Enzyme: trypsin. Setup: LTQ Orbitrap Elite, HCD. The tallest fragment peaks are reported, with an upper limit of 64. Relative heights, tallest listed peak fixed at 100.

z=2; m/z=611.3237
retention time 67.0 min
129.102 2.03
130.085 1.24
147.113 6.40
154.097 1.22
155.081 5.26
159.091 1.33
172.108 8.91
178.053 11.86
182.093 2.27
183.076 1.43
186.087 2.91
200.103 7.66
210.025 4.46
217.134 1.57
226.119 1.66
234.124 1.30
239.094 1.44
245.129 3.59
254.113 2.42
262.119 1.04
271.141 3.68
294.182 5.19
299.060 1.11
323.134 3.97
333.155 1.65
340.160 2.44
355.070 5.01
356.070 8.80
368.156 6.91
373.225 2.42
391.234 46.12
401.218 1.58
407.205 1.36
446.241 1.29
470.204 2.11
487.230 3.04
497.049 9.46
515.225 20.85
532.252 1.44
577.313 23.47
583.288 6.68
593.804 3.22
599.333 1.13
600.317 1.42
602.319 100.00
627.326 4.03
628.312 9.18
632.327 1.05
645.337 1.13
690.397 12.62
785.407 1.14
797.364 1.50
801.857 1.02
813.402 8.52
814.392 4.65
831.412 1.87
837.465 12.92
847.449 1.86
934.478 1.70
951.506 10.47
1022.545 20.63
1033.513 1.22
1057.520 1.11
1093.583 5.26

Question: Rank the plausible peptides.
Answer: QAANFLWPFK
P(correct): 0.99
Next best: none

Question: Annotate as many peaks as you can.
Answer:
mz,ion
129.10,y1-H2O
130.09,y1-NH3
147.11,y1
159.09,Imm-W
172.11,a2
182.09,b2-H2O
183.08,b2-NH3
186.09,internal AN
200.10,b2
217.13,internal PF-CO
234.12,internal NF-CO
245.13,internal PF
254.11,b3-NH3
262.12,internal NF
271.14,b3
294.18,y2
333.16,internal ANF
368.16,b4-NH3
373.23,y3-H2O
391.23,y3
446.24,internal ANFL
515.23,b5-NH3
532.25,b5
577.31,y4
602.32,prec-H2O++
627.33,b6-H2O
628.31,b6-NH3
645.34,b6
690.40,y5
813.40,b7-H2O
814.39,b7-NH3
831.41,b7
837.47,y6
934.48,y7-NH3
951.51,y7
1022.55,y8
1057.52,b9-H2O
1093.58,y9

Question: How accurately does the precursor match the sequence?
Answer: Expected m/z 611.3244; deviation -1.1 ppm.

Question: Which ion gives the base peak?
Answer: m/z: 602.319 | Ion: prec-H2O++ | Description: the whole peptide after loss of water

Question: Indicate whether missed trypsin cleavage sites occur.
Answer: The peptide contains none.